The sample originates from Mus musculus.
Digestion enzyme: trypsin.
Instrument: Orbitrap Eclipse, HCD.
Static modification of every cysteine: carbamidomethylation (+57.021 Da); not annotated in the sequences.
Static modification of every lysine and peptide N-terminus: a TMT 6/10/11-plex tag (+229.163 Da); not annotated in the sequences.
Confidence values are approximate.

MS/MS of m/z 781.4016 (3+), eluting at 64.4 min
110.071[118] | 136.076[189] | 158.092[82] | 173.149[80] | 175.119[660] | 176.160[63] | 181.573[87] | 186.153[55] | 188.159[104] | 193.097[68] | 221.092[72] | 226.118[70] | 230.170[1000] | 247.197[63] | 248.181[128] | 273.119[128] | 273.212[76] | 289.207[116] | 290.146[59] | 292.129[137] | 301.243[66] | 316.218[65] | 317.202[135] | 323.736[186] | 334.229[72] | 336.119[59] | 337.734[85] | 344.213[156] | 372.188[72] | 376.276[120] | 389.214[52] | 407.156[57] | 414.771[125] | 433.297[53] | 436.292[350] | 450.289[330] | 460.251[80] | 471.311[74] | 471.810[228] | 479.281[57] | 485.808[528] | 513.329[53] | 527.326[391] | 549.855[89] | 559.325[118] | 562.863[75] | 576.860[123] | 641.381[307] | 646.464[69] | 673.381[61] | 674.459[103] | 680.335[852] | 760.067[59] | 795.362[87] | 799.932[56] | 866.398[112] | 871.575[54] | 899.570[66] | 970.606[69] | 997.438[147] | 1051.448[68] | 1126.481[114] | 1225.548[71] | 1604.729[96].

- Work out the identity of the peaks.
  175.12 [y_1 +R], 290.15 [y_2 +D], 389.21 [y_3 +V], 460.25 [y_4 +A], 680.34 [y_6 +GY], 795.36 [y_7 +D], 866.40 [y_8 +A], 997.44 [y_9 +M], 1126.48 [y_10 +E], 1225.55 [y_11 +V], 317.20 [b_1 +S], 674.46 [b_2 +K], 337.73 [b_2^2+], 414.77 [b_4^2+ +PG], 899.57 [b_5 +A], 450.29 [b_5^2+], 970.61 [b_6 +A], 485.81 [b_6^2+], 559.33 [b_7^2+ +M(ox)], 673.38 [b_9^2+ +VE], 158.09 [y_1-NH3], 273.12 [y_2-NH3], 372.19 [y_3-NH3], 1604.73 [y_16-CH4SO], 289.21 [a_1], 646.46 [a_2], 871.58 [a_5], 760.07 [parent-CH4SO^3+], 193.10 [int(GY-CO)], 221.09 [int(GY)], 226.12 [int(PGA)], 292.13 [int(GYA)], 336.12 [int(DGY)], 407.16 [int(ADGY)], 136.08 [imm Y], 230.17 [cleaved tag]

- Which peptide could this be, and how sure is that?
  SKPGAAM(ox)VEMADGYAVDR
Estimated confidence: 99%
Alternatives: none found

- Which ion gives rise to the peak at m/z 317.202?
  The signal at m/z 317.202 is annotated b_1: the first residue (S), charge 1+.

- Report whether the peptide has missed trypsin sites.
  No missed sites.

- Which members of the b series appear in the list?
  b1, b2, b4, b5, b6, b7 and b9.